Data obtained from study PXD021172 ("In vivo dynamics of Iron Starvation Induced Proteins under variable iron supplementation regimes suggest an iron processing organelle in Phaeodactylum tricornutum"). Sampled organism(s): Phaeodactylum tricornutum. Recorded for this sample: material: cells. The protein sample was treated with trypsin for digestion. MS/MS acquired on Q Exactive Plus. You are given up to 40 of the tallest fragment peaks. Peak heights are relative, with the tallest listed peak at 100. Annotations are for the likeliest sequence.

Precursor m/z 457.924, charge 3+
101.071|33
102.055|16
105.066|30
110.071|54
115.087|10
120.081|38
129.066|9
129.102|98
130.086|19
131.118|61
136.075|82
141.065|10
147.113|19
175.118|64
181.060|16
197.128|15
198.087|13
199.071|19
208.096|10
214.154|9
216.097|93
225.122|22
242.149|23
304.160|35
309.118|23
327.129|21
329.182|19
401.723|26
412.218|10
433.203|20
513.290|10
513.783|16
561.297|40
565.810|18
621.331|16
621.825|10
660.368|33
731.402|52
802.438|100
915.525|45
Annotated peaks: nothing assigned
Sequence: unassigned